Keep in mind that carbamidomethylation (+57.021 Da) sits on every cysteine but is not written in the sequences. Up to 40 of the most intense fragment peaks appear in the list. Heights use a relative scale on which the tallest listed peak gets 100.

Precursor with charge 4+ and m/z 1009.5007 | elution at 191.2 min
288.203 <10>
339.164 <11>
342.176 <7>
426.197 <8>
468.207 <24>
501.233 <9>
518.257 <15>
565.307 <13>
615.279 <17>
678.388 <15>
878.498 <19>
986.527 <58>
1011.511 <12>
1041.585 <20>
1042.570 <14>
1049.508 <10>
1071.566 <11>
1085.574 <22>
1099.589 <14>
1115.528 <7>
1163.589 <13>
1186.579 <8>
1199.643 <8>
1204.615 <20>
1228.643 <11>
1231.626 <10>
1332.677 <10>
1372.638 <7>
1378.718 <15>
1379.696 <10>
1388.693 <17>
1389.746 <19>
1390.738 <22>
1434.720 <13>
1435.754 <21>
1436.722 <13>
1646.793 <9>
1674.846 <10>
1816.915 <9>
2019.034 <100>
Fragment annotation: b3 (342.176); y5 (565.307); y6 (678.388); y8 (878.498); y9 (1041.585); b21 2+ (1163.589); y10 (1204.615); y11 (1332.677)
Possible sequences:
#1 VQNPWPNVDAHSGVLLQHYGLTEM[Oxidation]QYYTVLFGVSR (60%)
#2 none of these (40%)

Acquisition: The sample is from Schistosoma mansoni. Conditions of this sample: material: male head; time: adult, 45 days after mouse infection; sex: male. Enzyme used for proteolysis: trypsin.